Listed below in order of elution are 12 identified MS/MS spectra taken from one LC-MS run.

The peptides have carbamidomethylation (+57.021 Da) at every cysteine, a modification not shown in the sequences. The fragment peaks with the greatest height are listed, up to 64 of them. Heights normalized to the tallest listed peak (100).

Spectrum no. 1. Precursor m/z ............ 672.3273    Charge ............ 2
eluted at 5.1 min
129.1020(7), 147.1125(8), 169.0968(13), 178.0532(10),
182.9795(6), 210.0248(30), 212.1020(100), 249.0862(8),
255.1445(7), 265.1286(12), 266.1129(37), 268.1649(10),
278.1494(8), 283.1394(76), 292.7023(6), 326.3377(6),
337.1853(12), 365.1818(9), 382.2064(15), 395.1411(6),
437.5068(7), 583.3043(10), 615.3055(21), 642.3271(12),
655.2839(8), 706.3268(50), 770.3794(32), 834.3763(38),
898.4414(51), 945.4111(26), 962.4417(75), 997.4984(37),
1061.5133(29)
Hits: {"NPAVQQGAM(+15.99)NAAR": "99%"}
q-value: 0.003; Order taken from the database: G7-R13
Explained peaks:
| m/z | ion |
|---|---|
| 169.10 | int(PA) |
| 212.10 | b2 |
| 255.14 | a3 |
| 265.13 | b3-18 |
| 266.11 | b3-17 |
| 268.16 | int(PAV) |
| 283.14 | b3 |
| 365.18 | b4-17 |
| 382.21 | b4 |
| 583.30 | y12-64(2+) |
| 615.31 | y12(2+) |
| 642.33 | y7-64 |
| 706.33 | y7 |
| 834.38 | y8 |
| 898.44 | y9-64 |
| 945.41 | y9-17 |
| 962.44 | y9 |
| 1061.51 | y10 |

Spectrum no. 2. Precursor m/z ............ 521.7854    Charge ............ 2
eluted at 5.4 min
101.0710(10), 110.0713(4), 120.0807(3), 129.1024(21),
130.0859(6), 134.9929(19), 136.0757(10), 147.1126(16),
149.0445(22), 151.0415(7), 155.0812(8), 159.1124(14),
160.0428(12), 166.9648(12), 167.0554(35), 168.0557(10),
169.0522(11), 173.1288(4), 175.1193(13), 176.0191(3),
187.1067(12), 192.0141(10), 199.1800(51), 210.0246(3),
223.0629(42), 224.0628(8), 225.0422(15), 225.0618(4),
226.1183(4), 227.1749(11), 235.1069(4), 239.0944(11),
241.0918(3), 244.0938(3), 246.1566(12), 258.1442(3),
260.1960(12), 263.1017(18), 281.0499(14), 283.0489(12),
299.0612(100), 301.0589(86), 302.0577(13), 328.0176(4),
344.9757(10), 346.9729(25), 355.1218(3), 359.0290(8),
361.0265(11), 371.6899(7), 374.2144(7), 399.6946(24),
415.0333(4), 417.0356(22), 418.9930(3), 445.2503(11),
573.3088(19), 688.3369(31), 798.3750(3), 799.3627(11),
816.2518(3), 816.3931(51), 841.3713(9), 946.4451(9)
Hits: {"LIQDQAQAR": "99%"}
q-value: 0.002; Order taken from the database: none
Explained peaks:
| m/z | ion |
|---|---|
| 101.07 | Q immonium |
| 175.12 | y1 |
| 199.18 | a2 |
| 227.17 | b2 |
| 246.16 | y2 |
| 374.21 | y3 |
| 399.69 | y7-18(2+) |
| 445.25 | y4 |
| 573.31 | y5 |
| 688.34 | y6 |
| 799.36 | y7-17 |
| 816.39 | y7 |

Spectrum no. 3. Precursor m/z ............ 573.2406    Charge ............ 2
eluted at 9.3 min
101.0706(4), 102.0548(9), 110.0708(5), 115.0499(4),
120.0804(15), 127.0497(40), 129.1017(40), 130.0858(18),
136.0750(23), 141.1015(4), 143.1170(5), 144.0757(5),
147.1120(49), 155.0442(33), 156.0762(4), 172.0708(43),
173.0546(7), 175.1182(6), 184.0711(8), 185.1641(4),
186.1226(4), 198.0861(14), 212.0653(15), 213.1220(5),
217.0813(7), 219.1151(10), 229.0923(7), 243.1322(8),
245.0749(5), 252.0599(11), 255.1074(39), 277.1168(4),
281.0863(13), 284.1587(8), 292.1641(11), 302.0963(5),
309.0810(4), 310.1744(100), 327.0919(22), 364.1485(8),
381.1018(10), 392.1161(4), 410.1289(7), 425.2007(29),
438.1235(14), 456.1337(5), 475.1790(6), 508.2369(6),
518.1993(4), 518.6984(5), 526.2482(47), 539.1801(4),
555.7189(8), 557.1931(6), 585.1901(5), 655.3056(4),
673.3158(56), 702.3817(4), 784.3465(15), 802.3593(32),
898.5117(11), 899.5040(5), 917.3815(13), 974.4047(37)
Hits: {"GNGDEFTDYK": "99%"}
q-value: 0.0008; Order taken from the database: G1-N2
Explained peaks:
| m/z | ion |
|---|---|
| 102.05 | E immonium |
| 120.08 | F immonium |
| 129.10 | y1-18 |
| 130.09 | y1-17 |
| 136.08 | Y immonium |
| 144.08 | a2 |
| 147.11 | y1 |
| 155.04 | b2-17 |
| 172.07 | b2 |
| 173.05 | int(GD) |
| 212.07 | b3-17 |
| 217.08 | int(TD) |
| 229.09 | b3 |
| 245.07 | int(DE) |
| 277.12 | int(EF) |
| 292.16 | y2-18 |
| 302.10 | int(GDE) |
| 310.17 | y2 |
| 327.09 | b4-17 |
| 364.15 | int(FTD) |
| 425.20 | y3 |
| 456.13 | b5-17 |
| 508.24 | y4-18 |
| 526.25 | y4 |
| 655.31 | y5-18 |
| 673.32 | y5 |
| 784.35 | y6-18 |
| 802.36 | y6 |
| 917.38 | y7 |
| 974.40 | y8 |

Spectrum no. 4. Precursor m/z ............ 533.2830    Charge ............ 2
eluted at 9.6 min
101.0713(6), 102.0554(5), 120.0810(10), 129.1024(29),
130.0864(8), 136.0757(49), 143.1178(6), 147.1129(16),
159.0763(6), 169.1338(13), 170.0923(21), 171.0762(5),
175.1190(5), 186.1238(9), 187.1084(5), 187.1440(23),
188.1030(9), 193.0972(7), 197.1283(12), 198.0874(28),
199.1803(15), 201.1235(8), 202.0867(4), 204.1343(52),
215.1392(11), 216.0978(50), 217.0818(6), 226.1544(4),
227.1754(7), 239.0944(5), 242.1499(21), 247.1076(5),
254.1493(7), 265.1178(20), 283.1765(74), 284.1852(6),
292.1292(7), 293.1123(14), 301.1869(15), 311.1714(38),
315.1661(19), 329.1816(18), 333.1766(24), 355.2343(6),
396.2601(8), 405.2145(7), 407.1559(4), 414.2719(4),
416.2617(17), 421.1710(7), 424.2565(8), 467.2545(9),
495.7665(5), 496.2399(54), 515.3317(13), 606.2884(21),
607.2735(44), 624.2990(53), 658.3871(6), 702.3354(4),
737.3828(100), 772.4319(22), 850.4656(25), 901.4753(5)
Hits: {"GGTLIQYEGK": "99%"}
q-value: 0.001; Order taken from the database: G1-T3
Explained peaks:
| m/z | ion |
|---|---|
| 101.07 | Q immonium |
| 102.06 | E immonium |
| 129.10 | y1-18 |
| 130.09 | y1-17 |
| 136.08 | Y immonium |
| 147.11 | y1 |
| 159.08 | int(GT) |
| 186.12 | y2-18 |
| 187.11 | y2-17 |
| 187.14 | int(TL-28) |
| 188.10 | a3 |
| 197.13 | int(TL-18) |
| 198.09 | b3-18 |
| 199.18 | int(LI-28) |
| 204.13 | y2 |
| 215.14 | int(TL) |
| 216.10 | b3 |
| 227.18 | int(LI) |
| 242.15 | int(IQ) |
| 265.12 | int(YE-28) |
| 292.13 | int(QY) |
| 293.11 | int(YE) |
| 301.19 | a4 |
| 311.17 | b4-18 |
| 315.17 | y3-18 |
| 329.18 | b4 |
| 333.18 | y3 |
| 355.23 | int(LIQ) |
| 405.21 | int(IQY) |
| 421.17 | int(QYE) |
| 424.26 | b5-18 |
| 467.25 | y8-18(2+) |
| 495.77 | y9-18(2+) |
| 496.24 | y4 |
| 606.29 | y5-18 |
| 607.27 | y5-17 |
| 624.30 | y5 |
| 737.38 | y6 |
| 850.47 | y7 |

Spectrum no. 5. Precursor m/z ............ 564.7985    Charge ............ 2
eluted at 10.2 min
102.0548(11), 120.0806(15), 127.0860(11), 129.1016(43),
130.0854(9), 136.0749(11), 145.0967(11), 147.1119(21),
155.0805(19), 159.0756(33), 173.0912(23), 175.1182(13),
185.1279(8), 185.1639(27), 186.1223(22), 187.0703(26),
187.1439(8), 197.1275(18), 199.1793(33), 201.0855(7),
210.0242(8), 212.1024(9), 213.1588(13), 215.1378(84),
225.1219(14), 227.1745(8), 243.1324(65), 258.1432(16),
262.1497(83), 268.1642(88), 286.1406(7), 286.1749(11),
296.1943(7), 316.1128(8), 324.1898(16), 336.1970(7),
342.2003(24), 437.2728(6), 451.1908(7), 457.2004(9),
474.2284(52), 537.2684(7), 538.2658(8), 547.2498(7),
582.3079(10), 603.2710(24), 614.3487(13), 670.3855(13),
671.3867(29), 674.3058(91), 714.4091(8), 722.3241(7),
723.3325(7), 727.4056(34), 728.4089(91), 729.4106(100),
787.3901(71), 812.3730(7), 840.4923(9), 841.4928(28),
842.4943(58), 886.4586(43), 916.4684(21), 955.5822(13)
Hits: {"EIVIAEPDSR": "99%"}
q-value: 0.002; Order taken from the database: E1-I2, P7-D8
Explained peaks:
| m/z | ion |
|---|---|
| 102.05 | a1 |
| 175.12 | y1 |
| 215.14 | a2 |
| 225.12 | b2-18 |
| 243.13 | b2 |
| 262.15 | y2 |
| 324.19 | b3-18 |
| 342.20 | b3 |
| 437.27 | b4-18 |
| 457.20 | y4-17 |
| 474.23 | y4 |
| 603.27 | y5 |
| 674.31 | y6 |
| 787.39 | y7 |
| 886.46 | y8 |
Likely interfering peptide: ATIIGPNQALK [z=2] - y1 147.11, b2 173.09, b3 286.17, y6 670.39, y7 727.41, y8 840.49

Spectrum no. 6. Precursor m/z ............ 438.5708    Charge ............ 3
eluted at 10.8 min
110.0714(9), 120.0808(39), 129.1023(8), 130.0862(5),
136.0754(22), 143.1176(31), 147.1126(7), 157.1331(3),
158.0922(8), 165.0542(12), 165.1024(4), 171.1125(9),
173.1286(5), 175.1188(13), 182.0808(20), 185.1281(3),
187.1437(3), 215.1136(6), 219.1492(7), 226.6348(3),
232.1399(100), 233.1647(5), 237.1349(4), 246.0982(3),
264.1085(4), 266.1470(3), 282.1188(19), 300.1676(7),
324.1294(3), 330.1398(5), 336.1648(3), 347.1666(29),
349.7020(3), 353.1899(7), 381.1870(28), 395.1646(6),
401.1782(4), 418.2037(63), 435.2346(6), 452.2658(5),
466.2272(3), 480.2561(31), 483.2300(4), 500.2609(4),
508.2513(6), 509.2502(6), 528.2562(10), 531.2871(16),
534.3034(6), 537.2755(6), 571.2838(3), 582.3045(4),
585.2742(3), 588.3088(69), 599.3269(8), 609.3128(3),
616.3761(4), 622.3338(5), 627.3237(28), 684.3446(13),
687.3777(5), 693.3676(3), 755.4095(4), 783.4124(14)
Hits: {"GSHVVFVGLADGR": "99%"}
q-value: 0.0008; Order taken from the database: G1-H3
Explained peaks:
| m/z | ion |
|---|---|
| 110.07 | H immonium |
| 120.08 | F immonium |
| 143.12 | int(GL-28) |
| 157.13 | int(LA-28) |
| 158.09 | y1-17 |
| 171.11 | int(GL) |
| 175.12 | y1 |
| 185.13 | int(LA) |
| 215.11 | y2-17 |
| 232.14 | y2 |
| 237.13 | int(HV) |
| 264.11 | b3-18 |
| 266.15 | y5(2+) |
| 282.12 | b3 |
| 330.14 | y3-17 |
| 347.17 | y3 |
| 353.19 | a4 |
| 381.19 | b4 |
| 401.18 | y4-17 |
| 418.20 | y4 |
| 480.26 | b5 |
| 531.29 | y5 |
| 571.28 | y6-17 |
| 588.31 | y6 |
| 599.33 | a6 |
| 609.31 | b6-18 |
| 627.32 | b6 |
| 687.38 | y7 |
| 783.41 | b8 |

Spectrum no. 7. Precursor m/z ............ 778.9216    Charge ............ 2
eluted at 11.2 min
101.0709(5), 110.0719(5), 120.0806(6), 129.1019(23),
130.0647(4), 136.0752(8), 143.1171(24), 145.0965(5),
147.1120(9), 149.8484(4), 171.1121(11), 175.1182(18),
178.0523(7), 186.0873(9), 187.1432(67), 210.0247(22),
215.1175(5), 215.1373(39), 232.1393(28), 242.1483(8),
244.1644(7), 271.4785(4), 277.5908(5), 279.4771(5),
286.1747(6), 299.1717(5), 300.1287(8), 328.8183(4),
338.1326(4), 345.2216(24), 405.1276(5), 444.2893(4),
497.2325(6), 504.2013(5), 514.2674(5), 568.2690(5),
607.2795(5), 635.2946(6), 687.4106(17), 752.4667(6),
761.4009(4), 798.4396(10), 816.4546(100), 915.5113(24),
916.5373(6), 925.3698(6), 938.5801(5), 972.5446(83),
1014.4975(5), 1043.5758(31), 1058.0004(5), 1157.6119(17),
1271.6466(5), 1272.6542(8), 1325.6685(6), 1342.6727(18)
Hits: {"TIANNAGVEGSVVIGR": "99%"}
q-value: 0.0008; Order taken from the database: T1-I2, G10-V12
Explained peaks:
| m/z | ion |
|---|---|
| 143.12 | int(IG-28) |
| 171.11 | int(IG) |
| 175.12 | y1 |
| 186.09 | int(AN) |
| 187.14 | a2 |
| 215.14 | b2 |
| 232.14 | y2 |
| 286.17 | b3 |
| 299.17 | int(IAN) |
| 300.13 | int(ANN) |
| 345.22 | y3 |
| 444.29 | y4 |
| 497.23 | b5-17 |
| 568.27 | b6-17 |
| 687.41 | y7 |
| 798.44 | y8-18 |
| 816.45 | y8 |
| 915.51 | y9 |
| 972.54 | y10 |
| 1043.58 | y11 |
| 1157.61 | y12 |
| 1271.65 | y13 |
| 1325.67 | y14-17 |

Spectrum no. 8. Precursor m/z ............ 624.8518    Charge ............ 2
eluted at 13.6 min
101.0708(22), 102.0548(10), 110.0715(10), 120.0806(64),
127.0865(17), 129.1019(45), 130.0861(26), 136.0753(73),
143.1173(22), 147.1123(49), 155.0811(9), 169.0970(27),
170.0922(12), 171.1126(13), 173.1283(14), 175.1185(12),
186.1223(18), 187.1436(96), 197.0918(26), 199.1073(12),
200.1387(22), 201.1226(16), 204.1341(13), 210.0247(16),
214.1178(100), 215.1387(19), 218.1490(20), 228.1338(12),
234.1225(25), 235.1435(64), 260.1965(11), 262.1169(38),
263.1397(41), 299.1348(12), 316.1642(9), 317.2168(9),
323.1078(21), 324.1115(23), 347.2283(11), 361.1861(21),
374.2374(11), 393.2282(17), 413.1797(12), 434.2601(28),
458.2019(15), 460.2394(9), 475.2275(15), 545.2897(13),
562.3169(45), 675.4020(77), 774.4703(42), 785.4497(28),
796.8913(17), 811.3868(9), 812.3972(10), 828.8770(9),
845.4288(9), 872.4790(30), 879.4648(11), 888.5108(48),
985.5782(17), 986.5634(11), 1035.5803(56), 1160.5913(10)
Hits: {"VNFNVIQSTVK": "99%"}
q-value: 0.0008; Order taken from the database: V1-N2, T9-V10
Explained peaks:
| m/z | ion |
|---|---|
| 101.07 | Q immonium |
| 120.08 | F immonium |
| 129.10 | y1-18 |
| 130.09 | y1-17 |
| 147.11 | y1 |
| 173.13 | int(TV-28) |
| 186.12 | a2 |
| 197.09 | b2-17 |
| 201.12 | int(TV) |
| 214.12 | b2 |
| 234.12 | int(NF-28) |
| 262.12 | int(NF) |
| 347.23 | y3 |
| 361.19 | b3 |
| 434.26 | y4 |
| 458.20 | b4-17 |
| 475.23 | b4 |
| 545.29 | y5-17 |
| 562.32 | y5 |
| 675.40 | y6 |
| 774.47 | y7 |
| 888.51 | y8 |
| 1035.58 | y9 |

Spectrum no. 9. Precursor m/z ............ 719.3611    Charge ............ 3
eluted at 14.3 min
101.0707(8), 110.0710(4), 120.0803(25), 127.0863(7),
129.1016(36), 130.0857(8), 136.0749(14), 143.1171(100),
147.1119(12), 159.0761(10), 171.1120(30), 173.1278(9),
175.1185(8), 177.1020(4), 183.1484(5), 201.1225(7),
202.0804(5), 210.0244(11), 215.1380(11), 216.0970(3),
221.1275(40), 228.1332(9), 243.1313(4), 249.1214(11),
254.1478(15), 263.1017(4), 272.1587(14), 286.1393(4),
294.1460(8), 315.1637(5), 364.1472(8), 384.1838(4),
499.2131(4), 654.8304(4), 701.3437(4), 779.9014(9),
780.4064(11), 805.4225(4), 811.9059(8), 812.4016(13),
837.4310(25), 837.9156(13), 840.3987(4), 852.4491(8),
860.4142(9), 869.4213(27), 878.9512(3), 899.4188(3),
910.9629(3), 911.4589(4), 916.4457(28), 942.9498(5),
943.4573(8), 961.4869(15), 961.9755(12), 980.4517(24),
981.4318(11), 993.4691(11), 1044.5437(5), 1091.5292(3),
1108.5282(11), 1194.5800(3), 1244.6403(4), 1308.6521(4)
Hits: {"GITFDSGGISIKPSANM(+15.99)GLM(+15.99)K": "90%"}
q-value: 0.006; Order taken from the database: G1-I2, S6-I9, S10-I11, P13-L19
Explained peaks:
| m/z | ion |
|---|---|
| 120.08 | F immonium |
| 129.10 | y1-18 |
| 130.09 | y1-17 |
| 143.12 | a2 |
| 147.11 | y1 |
| 159.08 | int(SA) |
| 171.11 | b2 |
| 173.13 | int(IS-28) |
| 201.12 | int(IS) |
| 202.08 | int(SGG) |
| 215.14 | int(IT) |
| 221.13 | int(TF-28) |
| 228.13 | int(GGI) |
| 249.12 | int(TF) |
| 254.15 | b3-18 |
| 263.10 | int(FD) |
| 272.16 | b3 |
| 294.15 | y2 |
| 315.16 | int(SGGI) |
| 364.15 | int(TFD) |
| 654.83 | y12(2+) |
| 811.91 | y16(2+) |
| 812.40 | y16(2+) 13C |
| 837.92 | b17-18(2+) |
| 860.41 | y17-18(2+) |
| 869.42 | y17(2+) |
| 916.45 | y9-64 |
| 942.95 | y18(2+) |
| 943.46 | y18(2+) 13C |
| 980.45 | y9 |
| 993.47 | y19(2+) |
| 1044.54 | y10-64 |
| 1091.53 | y10-17 |
| 1108.53 | y10 |
| 1308.65 | y12 |

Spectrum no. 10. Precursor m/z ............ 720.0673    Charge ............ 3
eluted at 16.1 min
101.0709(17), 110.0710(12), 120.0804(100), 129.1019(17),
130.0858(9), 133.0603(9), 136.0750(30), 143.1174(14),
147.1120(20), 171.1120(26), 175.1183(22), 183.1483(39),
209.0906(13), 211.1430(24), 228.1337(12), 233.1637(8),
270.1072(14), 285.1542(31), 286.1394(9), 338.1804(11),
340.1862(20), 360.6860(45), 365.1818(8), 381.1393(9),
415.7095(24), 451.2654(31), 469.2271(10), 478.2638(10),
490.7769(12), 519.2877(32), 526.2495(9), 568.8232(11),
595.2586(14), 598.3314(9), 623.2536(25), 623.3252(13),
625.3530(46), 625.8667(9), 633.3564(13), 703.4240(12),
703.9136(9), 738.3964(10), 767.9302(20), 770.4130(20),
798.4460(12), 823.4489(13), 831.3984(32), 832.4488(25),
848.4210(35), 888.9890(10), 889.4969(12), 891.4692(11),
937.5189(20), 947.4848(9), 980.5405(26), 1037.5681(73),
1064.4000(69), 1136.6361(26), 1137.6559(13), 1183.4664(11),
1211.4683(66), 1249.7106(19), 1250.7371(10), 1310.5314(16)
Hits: {"IGNPLEEGVLVGPLHTQSAVK": "99%"}
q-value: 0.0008; Order taken from the database: I1-G2, E7-V9, P13-L14, T16-V20
Explained peaks:
| m/z | ion |
|---|---|
| 101.07 | Q immonium |
| 110.07 | H immonium |
| 129.10 | y1-18 |
| 130.09 | y1-17 |
| 143.12 | a2 |
| 147.11 | y1 |
| 171.11 | b2 |
| 285.15 | b3 |
| 286.14 | int(EGV) |
| 340.19 | int(PLE) |
| 365.18 | b4-17 |
| 469.23 | int(PLEE) |
| 478.26 | b5-17 |
| 490.78 | y9(2+) |
| 519.29 | y10(2+) |
| 526.25 | int(PLEEG) |
| 568.82 | y11(2+) |
| 633.36 | y6 |
| 767.93 | y15(2+) |
| 770.41 | y7 |
| 823.45 | y16-18(2+) |
| 832.45 | y16(2+) |
| 888.99 | y17(2+) |
| 889.50 | y17(2+) 13C |
| 937.52 | y18(2+) |
| 980.54 | y9 |
| 1037.57 | y10 |
| 1136.64 | y11 |
| 1249.71 | y12 |

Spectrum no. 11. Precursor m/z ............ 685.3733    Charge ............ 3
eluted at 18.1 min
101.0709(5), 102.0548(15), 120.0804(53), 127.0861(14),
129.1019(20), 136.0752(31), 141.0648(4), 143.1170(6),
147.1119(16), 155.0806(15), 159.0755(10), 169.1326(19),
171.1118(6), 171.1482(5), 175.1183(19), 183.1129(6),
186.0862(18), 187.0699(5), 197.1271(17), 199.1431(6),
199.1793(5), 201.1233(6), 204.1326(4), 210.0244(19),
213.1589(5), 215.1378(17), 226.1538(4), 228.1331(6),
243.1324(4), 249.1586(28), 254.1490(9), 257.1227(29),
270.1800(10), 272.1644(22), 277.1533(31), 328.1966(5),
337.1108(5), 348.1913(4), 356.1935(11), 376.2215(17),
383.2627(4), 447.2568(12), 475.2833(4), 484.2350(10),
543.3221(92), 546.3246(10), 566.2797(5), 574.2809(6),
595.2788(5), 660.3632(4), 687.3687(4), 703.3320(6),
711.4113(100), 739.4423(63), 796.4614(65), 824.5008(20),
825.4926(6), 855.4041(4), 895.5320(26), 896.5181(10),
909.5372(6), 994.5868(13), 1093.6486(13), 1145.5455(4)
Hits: {"ANAVLNQFTGEIGPVPTVAR": "90%"}
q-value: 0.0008; Order taken from the database: A1-N2, L5-E11, P14-V15, P16-A19
Explained peaks:
| m/z | ion |
|---|---|
| 101.07 | Q immonium |
| 102.05 | E immonium |
| 120.08 | F immonium |
| 175.12 | y1 |
| 186.09 | b2 |
| 254.15 | int(GPV) |
| 257.12 | b3 |
| 272.16 | y5(2+) |
| 328.20 | y3-17 |
| 356.19 | b4 |
| 543.32 | y5 |
| 739.44 | y7 |
| 796.46 | y8 |
| 1145.55 | b11 |

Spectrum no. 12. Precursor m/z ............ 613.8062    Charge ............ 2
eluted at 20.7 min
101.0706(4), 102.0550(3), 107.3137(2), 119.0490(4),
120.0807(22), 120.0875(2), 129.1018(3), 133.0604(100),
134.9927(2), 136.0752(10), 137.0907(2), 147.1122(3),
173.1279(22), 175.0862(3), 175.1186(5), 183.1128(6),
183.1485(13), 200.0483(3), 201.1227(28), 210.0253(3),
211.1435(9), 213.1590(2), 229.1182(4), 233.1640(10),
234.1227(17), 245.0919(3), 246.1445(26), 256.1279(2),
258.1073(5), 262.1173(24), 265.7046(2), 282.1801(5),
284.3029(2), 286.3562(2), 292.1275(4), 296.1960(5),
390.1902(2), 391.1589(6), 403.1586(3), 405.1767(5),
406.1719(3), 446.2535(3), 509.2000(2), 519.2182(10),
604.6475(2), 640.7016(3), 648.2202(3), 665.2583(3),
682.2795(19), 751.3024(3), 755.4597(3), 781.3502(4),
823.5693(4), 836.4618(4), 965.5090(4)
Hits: {"NFEQYVLSLN": "99%"}
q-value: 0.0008; Order taken from the database: N1-F2, L7-S8
Explained peaks:
| m/z | ion |
|---|---|
| 101.07 | Q immonium |
| 102.06 | E immonium |
| 120.08 | F immonium |
| 133.06 | y1 |
| 136.08 | Y immonium |
| 173.13 | int(LS-28) |
| 183.11 | int(LS-18) |
| 201.12 | int(LS) |
| 213.16 | int(VL) |
| 229.12 | y2-17 |
| 234.12 | a2 |
| 245.09 | b2-17 |
| 246.14 | y2 |
| 258.11 | int(EQ) |
| 262.12 | b2 |
| 292.13 | int(QY) |
| 391.16 | b3 |
| 405.18 | int(FEQ) |
| 446.25 | y4 |
| 519.22 | b4 |
| 665.26 | b5-17 |
| 682.28 | b5 |
| 781.35 | b6 |
| 836.46 | y7 |

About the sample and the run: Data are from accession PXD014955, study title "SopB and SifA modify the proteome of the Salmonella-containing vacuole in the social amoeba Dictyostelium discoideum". Species in the dataset: Dictyostelium discoideum and Salmonella enterica subsp. enterica serovar Typhimurium str. 14028S. Conditions of this sample: fraction: gel slice 5. Digestion of the proteins employed trypsin. Tandem mass spectra were obtained on Q Exactive by means of HCD fragmentation.